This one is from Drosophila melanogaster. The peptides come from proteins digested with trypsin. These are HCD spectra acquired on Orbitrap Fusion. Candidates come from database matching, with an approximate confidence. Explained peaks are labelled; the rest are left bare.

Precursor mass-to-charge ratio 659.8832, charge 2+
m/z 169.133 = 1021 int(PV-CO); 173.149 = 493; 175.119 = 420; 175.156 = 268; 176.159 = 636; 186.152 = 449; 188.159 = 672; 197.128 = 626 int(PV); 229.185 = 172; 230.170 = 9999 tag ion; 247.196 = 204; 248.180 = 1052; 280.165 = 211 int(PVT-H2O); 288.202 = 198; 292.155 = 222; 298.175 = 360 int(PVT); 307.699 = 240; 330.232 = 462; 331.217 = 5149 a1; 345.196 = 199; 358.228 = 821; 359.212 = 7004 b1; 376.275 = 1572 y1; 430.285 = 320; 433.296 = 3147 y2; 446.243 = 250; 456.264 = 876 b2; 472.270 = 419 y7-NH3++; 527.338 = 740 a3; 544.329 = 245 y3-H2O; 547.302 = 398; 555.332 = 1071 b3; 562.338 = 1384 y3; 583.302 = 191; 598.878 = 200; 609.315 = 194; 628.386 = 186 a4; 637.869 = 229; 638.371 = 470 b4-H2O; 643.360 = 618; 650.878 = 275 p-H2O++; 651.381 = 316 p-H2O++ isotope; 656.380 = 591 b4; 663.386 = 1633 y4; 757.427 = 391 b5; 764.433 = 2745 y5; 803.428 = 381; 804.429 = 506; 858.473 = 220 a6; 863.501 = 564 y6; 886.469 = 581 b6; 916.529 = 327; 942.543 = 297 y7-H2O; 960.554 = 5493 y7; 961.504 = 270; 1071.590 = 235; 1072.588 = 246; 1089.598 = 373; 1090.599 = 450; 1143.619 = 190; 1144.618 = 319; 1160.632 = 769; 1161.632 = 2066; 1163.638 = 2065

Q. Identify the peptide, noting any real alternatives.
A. (+229.16)-EPVTTEGK(+229.16) [0.99]